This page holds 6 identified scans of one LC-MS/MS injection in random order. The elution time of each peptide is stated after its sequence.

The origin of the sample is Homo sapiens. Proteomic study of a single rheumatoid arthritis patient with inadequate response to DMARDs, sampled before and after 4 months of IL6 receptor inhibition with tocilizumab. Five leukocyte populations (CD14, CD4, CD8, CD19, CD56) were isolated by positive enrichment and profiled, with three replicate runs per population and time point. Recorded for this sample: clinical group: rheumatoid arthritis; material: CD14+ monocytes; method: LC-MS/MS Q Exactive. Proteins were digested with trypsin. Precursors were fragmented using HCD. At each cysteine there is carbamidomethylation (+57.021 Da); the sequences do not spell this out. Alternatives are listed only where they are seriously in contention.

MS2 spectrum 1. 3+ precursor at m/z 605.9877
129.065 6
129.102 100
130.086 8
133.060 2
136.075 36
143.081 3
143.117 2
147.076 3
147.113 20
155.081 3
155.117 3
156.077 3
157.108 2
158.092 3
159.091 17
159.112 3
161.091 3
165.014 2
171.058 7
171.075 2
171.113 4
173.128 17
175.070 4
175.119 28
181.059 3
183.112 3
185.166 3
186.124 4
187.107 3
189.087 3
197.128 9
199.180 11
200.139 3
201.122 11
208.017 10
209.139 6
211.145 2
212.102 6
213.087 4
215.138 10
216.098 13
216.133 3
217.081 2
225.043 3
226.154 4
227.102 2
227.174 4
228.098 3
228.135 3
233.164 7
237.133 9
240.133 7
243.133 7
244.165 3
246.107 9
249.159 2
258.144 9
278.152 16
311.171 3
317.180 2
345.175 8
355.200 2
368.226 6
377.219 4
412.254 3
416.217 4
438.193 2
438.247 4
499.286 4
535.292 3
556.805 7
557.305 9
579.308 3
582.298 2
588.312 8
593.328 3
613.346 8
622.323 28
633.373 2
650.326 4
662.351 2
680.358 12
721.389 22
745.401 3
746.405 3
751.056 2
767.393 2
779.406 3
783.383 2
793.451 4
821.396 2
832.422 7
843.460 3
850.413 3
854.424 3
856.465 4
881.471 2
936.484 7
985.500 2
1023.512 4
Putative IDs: {"TSKLYSISSQVSSAVMK": "99%"}
Fragment ions: {"147.113": "y1", "278.152": "y2", "377.219": "y3", "535.292": "y5", "622.323": "y6", "721.389": "y7", "936.484": "y9", "1023.512": "y10", "189.087": "b2", "317.180": "b3", "593.328": "b5", "680.358": "b6", "793.451": "b7", "129.102": "y1-H2O", "130.086": "y1-NH3", "832.422": "y8-NH3", "416.217": "y8-H2O++", "171.075": "b2-H2O", "412.254": "b4-H2O", "662.351": "b6-H2O", "161.091": "a2", "228.098": "int(SSA-H2O)", "240.133": "int(SAV-H2O)", "246.107": "int(SSA)", "258.144": "int(SAV)", "345.175": "int(VSSA)", "136.075": "immonium Y"}
tR = 50.2 min

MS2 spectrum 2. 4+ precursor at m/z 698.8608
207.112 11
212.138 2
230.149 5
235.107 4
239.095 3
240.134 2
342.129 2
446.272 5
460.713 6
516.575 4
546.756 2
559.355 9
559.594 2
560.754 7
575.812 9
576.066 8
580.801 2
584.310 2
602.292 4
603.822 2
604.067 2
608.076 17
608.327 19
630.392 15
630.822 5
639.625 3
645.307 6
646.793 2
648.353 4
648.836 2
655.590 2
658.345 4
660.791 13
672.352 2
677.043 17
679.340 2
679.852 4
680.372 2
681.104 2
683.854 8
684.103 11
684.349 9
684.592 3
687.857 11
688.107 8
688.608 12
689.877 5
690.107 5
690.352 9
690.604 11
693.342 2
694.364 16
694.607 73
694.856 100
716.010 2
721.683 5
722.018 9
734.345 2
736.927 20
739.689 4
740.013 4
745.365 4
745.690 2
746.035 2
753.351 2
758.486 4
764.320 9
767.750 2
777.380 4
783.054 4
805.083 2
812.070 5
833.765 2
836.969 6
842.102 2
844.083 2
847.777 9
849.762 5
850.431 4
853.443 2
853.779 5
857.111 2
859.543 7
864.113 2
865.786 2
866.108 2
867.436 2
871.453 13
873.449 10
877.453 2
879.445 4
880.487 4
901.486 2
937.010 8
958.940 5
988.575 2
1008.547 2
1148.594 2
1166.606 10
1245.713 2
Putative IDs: {"YAEERDRAEAEAREKETKALSLAR": "99%"}
Fragment ions: {"446.272": "y4", "559.355": "y5", "630.392": "y6", "758.486": "y7", "859.543": "y8", "988.575": "y9", "1245.713": "y11", "736.927": "y13++", "836.969": "y15++", "901.486": "y16++", "937.010": "y17++", "677.043": "y18+++", "608.076": "y21++++", "853.443": "y22+++", "235.107": "b2", "764.320": "b6", "460.713": "b7++", "560.754": "b9++", "660.791": "b11++", "516.575": "b13+++", "559.594": "b14+++", "602.292": "b15+++", "645.307": "b16+++", "721.683": "b18+++", "745.365": "b19+++", "783.054": "b20+++", "812.070": "b21+++", "849.762": "b22+++", "873.449": "b23+++", "958.940": "b16-NH3++", "207.112": "a2", "694.364": "precursor-H2O++++", "694.607": "precursor-NH3++++", "212.138": "int(TK-H2O)", "230.149": "int(TK)", "608.327": "y21++++ isotope", "694.856": "precursor-NH3++++ isotope", "722.018": "b18+++ isotope", "853.779": "y22+++ isotope"}
tR = 28.0 min

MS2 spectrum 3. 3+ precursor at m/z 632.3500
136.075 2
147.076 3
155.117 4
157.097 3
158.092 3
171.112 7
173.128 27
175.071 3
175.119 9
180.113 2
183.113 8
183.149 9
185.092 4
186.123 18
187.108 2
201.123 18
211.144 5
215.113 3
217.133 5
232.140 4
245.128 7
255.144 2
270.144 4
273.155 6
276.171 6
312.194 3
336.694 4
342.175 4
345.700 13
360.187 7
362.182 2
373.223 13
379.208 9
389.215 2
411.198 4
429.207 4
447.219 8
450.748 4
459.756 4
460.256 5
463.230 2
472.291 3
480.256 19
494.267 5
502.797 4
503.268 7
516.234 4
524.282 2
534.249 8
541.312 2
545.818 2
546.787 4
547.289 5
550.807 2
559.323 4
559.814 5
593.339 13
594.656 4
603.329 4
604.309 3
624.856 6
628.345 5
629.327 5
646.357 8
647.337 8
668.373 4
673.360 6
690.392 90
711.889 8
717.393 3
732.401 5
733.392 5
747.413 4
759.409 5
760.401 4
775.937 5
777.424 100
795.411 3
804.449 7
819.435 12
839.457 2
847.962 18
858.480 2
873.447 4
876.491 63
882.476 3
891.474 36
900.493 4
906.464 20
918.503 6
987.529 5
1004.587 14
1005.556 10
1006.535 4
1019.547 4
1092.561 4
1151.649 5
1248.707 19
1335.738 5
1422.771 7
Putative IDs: {"ISSGKSSPFKVSPLTFGR": "99%"}
Fragment ions: {"175.119": "y1", "232.140": "y2", "379.208": "y3", "480.256": "y4", "593.339": "y5", "690.392": "y6", "345.700": "y6++", "777.424": "y7", "389.215": "y7++", "876.491": "y8", "1004.587": "y9", "502.797": "y9++", "1151.649": "y10", "1248.707": "y11", "624.856": "y11++", "1335.738": "y12", "668.373": "y12++", "1422.771": "y13", "711.889": "y13++", "775.937": "y14++", "804.449": "y15++", "847.962": "y16++", "594.656": "y17+++", "201.123": "b2", "647.337": "b7", "1019.547": "b10", "559.814": "b11++", "603.329": "b12++", "158.092": "y1-NH3", "215.113": "y2-NH3", "362.182": "y3-NH3", "463.230": "y4-NH3", "673.360": "y6-NH3", "336.694": "y6-H2O++", "759.409": "y7-H2O", "760.401": "y7-NH3", "858.480": "y8-H2O", "839.457": "y16-NH3++", "882.476": "y17-H2O++", "183.113": "b2-H2O", "270.144": "b3-H2O", "629.327": "b7-H2O", "873.447": "b9-H2O", "550.807": "b11-H2O++", "173.128": "a2", "147.076": "int(SS-CO)", "157.097": "int(SP-CO)", "175.071": "int(SS)", "183.149": "int(PL-CO)", "185.092": "int(SP)", "186.123": "int(GK)", "187.108": "int(VS)", "211.144": "int(PL)", "217.133": "int(PF-CO)", "245.128": "int(PF)", "255.144": "int(SGK-H2O)", "273.155": "int(SGK)", "276.171": "int(FK)", "312.194": "int(PLT)", "360.187": "int(SSGK)", "373.223": "int(PFK)", "460.256": "int(SPFK)", "472.291": "int(PFKV)", "559.323": "int(PFKVS)"}
tR = 44.4 min

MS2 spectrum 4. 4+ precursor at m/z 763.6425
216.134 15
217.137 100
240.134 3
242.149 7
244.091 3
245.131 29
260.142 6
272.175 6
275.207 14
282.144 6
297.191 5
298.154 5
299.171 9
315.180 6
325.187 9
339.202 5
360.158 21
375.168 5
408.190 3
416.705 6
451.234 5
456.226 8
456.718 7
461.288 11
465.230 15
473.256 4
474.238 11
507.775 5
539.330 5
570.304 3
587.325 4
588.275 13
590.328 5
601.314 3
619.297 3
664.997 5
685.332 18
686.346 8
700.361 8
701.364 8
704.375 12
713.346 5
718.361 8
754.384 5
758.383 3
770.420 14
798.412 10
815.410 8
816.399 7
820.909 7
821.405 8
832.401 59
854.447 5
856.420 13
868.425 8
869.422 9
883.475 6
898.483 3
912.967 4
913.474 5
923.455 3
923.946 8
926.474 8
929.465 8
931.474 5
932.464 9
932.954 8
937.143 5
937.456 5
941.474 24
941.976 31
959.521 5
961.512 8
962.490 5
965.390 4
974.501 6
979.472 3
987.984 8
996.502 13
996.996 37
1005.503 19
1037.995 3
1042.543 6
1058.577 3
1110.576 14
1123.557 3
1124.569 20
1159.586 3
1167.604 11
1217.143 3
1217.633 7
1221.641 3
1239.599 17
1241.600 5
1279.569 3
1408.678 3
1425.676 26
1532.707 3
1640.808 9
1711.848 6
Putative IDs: {"MLDMKVNPIQGLASKWDYEKNEWKK": "99%"}
Fragment ions: {"275.207": "y2", "461.288": "y3", "590.328": "y4", "704.375": "y5", "961.512": "y7", "1124.569": "y8", "1239.599": "y9", "1425.676": "y10", "713.346": "y10++", "1640.808": "y12", "820.909": "y12++", "1711.848": "y13", "856.420": "y13++", "912.967": "y14++", "941.474": "y15++", "1005.503": "y16++", "1110.576": "y18++", "1167.604": "y19++", "1217.143": "y20++", "854.447": "y21+++", "245.131": "b2", "360.158": "b3", "619.297": "b5", "718.361": "b6", "832.401": "b7", "416.705": "b7++", "929.465": "b8", "465.230": "b8++", "1042.543": "b9", "821.405": "b21+++", "1408.678": "y10-NH3", "932.464": "y15-H2O++", "932.954": "y15-NH3++", "996.502": "y16-H2O++", "996.996": "y16-NH3++", "700.361": "b6-H2O", "408.190": "b7-NH3++", "456.226": "b8-H2O++", "456.718": "b8-NH3++", "217.137": "a2", "216.134": "int(SK)", "242.149": "int(IQ)", "244.091": "int(NE)", "260.142": "int(MK)", "299.171": "int(IQG)", "315.180": "int(KW)", "325.187": "int(NPI)", "339.202": "int(PIQ)", "375.168": "int(DMK)", "473.256": "int(MKVN)", "474.238": "int(DMKV)", "913.474": "y14++ isotope", "941.976": "y15++ isotope"}
tR = 63.2 min

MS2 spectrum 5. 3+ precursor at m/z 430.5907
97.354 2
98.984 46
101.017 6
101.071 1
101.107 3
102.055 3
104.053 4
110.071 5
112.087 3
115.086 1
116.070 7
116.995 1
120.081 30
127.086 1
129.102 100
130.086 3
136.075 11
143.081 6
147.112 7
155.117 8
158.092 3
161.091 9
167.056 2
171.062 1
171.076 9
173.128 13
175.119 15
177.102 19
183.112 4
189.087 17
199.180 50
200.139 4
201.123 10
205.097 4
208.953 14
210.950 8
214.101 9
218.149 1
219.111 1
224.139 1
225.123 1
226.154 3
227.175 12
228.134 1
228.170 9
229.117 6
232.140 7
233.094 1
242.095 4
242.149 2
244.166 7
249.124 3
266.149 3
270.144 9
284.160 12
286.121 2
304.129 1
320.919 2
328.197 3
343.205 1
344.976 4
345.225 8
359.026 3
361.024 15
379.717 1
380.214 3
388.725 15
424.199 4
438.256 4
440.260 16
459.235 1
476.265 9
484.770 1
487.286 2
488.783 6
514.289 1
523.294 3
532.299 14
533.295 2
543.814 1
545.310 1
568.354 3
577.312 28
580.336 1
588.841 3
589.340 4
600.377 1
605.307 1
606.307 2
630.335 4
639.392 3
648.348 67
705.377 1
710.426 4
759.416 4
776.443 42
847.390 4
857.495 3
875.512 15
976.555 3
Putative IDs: {"ILSTVKATMLGR": "99%"}
Fragment ions: {"175.119": "y1", "232.140": "y2", "345.225": "y3", "476.265": "y4", "577.312": "y5", "648.348": "y6", "776.443": "y7", "388.725": "y7++", "875.512": "y8", "438.256": "y8++", "976.555": "y9", "488.783": "y9++", "532.299": "y10++", "588.841": "y11++", "227.175": "b2", "158.092": "y1-NH3", "328.197": "y3-NH3", "459.235": "y4-NH3", "630.335": "y6-H2O", "759.416": "y7-NH3", "379.717": "y7-H2O++", "380.214": "y7-NH3++", "857.495": "y8-H2O", "523.294": "y10-H2O++", "199.180": "a2", "101.107": "immonium K", "104.053": "immonium M", "112.087": "immonium R-NH3", "589.340": "y11++ isotope"}
tR = 36.4 min

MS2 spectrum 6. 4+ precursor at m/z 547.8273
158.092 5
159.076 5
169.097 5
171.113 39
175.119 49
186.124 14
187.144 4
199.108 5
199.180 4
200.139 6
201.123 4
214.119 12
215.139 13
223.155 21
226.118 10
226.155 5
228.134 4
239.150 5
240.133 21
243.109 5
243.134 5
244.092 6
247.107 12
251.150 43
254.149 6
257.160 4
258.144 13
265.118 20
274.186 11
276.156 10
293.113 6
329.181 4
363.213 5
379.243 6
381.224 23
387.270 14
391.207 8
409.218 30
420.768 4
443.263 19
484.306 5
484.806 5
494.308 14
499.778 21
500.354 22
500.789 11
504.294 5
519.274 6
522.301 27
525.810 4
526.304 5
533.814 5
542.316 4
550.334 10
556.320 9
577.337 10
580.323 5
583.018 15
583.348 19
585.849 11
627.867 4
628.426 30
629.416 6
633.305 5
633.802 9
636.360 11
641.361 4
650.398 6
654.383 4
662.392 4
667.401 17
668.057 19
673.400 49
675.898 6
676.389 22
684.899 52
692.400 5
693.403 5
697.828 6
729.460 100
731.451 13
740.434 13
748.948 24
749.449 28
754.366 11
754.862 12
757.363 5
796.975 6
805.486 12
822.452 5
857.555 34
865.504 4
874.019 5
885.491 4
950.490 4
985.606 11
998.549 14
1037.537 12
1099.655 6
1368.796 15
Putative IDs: {"GIGTLHLKPTANQKTQLLVR": "99%"}
Fragment ions: {"175.119": "y1", "274.186": "y2", "387.270": "y3", "500.354": "y4", "729.460": "y6", "857.555": "y7", "985.606": "y8", "1099.655": "y9", "550.334": "y9++", "585.849": "y10++", "1368.796": "y12", "684.899": "y12++", "748.948": "y13++", "805.486": "y14++", "874.019": "y15++", "583.018": "y15+++", "673.400": "y18+++", "171.113": "b2", "228.134": "b3", "329.181": "b4", "158.092": "y1-NH3", "257.160": "y2-NH3", "420.768": "y7-NH3++", "484.306": "y8-H2O++", "577.337": "y10-NH3++", "627.867": "y11-NH3++", "675.898": "y12-H2O++", "676.389": "y12-NH3++", "740.434": "y13-NH3++", "796.975": "y14-NH3++", "865.504": "y15-NH3++", "200.139": "a3", "159.076": "int(GT)", "187.144": "int(TL-CO)", "199.108": "int(PT)", "215.139": "int(TL)", "223.155": "int(LH-CO)", "226.155": "int(KP)", "243.109": "int(NQ)", "251.150": "int(LH)", "379.243": "int(HLK)", "409.218": "int(GTLH)", "484.806": "y8-H2O++ isotope", "583.348": "y15+++ isotope", "749.449": "y13++ isotope"}
tR = 32.8 min